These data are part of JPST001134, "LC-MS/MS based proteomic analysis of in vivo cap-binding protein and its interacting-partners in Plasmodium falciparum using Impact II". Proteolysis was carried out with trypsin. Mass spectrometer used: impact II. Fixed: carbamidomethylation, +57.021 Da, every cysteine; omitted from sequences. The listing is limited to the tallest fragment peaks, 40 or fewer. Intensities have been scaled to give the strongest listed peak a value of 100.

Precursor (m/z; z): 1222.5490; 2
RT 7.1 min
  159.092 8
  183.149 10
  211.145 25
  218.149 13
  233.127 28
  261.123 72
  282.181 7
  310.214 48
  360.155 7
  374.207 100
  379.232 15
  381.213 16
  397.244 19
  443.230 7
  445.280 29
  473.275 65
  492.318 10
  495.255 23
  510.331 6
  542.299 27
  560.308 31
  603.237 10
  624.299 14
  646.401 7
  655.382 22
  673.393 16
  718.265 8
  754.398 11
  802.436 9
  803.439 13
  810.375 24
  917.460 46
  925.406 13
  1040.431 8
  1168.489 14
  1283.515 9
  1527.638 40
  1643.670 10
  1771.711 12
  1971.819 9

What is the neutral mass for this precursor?
Computed: 2443.083 Da. Method: (m/z − 1.00728) × 2.

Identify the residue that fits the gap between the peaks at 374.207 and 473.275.
Here the gap is 99.068, a match for valine (V) with its residue mass of 99.068.

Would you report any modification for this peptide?
No, nothing to report.

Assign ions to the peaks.
y2 218.149, y3 381.213, y4 495.255, y5 624.299, y6 810.375, y7 925.406, y8 1040.431, y9 1168.489, y10 1283.515, y12 1527.638, y14 1771.711, y16 1971.819, b2 261.123, b3 374.207, b4 473.275, b5 560.308, b6 673.393, b7 802.436, b8 917.460, b5-H2O 542.299, b6-H2O 655.382, a2 233.127, a4 445.280, internal-PI-CO 183.149, internal-PI 211.145, internal-PIV 310.214, internal-DPF 360.155, internal-PIVS 397.244, internal-PIVSI 510.331, internal-PFDQD 603.237, internal-PFDQDD 718.265, immonium W 159.092

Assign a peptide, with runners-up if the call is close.
YPIVSIEDPFDQDDWENYAK 99%